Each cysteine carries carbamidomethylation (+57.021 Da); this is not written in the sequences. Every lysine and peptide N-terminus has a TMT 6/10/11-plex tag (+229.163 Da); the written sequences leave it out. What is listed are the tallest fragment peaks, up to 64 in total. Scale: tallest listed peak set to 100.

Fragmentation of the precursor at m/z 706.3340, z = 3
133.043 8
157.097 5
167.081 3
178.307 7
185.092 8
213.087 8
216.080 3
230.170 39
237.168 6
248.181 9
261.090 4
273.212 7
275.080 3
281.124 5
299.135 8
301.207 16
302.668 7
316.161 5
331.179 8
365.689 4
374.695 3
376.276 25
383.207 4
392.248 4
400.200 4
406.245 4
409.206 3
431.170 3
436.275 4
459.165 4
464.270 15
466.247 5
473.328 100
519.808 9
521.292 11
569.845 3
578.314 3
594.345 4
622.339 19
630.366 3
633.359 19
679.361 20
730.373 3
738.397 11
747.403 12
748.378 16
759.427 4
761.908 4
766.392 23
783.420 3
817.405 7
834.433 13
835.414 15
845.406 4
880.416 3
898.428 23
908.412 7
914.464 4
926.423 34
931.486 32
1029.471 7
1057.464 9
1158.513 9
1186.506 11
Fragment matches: 376.276 = y1, 473.328 = y2, 237.168 = y2(2+), 633.359 = y3, 747.403 = y4, 834.433 = y5, 931.486 = y6, 466.247 = y6(2+), 301.207 = b1, 464.270 = b2, 521.292 = b3, 622.339 = b4, 679.361 = b5, 766.392 = b6, 926.423 = b7, 1057.464 = b8, 1186.506 = b9, 730.373 = y4-17, 365.689 = y4-17(2+), 817.405 = y5-17, 409.206 = y5-17(2+), 914.464 = y6-17, 748.378 = b6-18, 908.412 = b7-18, 273.212 = a1, 436.275 = a2, 594.345 = a4, 738.397 = a6, 898.428 = a7, 1029.471 = a8, 1158.513 = a9, 157.097 = int. PS-28, 167.081 = int. PS-18, 185.092 = int. PS, 261.090 = int. ME, 275.080 = int. NC, 281.124 = int. PSN-18, 299.135 = int. PSN, 459.165 = int. PSNC, 133.043 = imm C(cam), 230.170 = whole tag
Rank 1: AYGTGSCMEPSNCPK (0.99)
Theoretical neutral mass: 2115.9793 Da | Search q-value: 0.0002 | Species: Mus musculus

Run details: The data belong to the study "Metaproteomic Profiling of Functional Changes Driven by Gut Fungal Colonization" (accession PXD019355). Sample from Mus musculus. Recorded for this sample: material: jejunal tissue. Enzyme used for proteolysis: trypsin. Spectra were acquired by HCD fragmentation; the instrument was Orbitrap Fusion Lumos.